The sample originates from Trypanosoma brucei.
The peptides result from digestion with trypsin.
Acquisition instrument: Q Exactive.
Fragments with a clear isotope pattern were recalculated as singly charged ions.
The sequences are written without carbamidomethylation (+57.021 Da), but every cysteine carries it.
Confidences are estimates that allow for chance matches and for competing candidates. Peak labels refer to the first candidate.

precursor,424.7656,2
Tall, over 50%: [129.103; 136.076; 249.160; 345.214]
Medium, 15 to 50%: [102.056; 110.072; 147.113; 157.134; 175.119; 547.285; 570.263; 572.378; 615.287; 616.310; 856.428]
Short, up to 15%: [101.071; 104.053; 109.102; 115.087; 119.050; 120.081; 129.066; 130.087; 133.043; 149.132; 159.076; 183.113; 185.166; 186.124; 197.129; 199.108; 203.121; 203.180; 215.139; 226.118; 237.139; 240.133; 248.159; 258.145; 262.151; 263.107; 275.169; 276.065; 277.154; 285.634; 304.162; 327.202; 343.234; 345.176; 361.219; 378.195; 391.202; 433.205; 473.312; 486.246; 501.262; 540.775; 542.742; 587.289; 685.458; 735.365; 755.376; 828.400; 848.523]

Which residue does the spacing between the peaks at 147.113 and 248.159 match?
Subtraction gives 101.046, which matches the residue mass of threonine (T) (101.048).

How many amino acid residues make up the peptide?
7 residues.

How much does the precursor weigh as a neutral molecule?
Take the m/z, subtract 1.00728, multiply what remains by 2, and you get 847.517 Da.

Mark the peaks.
| m/z | ion |
|---|---|
| 147.11 | y1 |
| 248.16 | y2 |
| 345.21 | y3 |
| 473.31 | y4 |
| 572.38 | y5 |
| 685.46 | y6 |
| 343.23 | y6(2+) |
| 277.15 | b2 |
| 129.10 | y1-18 |
| 130.09 | y1-17 |
| 327.20 | y3-18 |
| 249.16 | a2 |
| 848.52 | parent |
| 136.08 | imm. Y |

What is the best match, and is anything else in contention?
YLVKPTK
Confidence in the match: very strong, 99%

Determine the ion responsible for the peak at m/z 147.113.
Peak m/z 147.113 -> y1: the last residue (K), charge 1+.

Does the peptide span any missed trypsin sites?
None.

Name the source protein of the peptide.
MSP domain-containing protein (Tb11.01.4810, Q382L3), residues 51 to 57.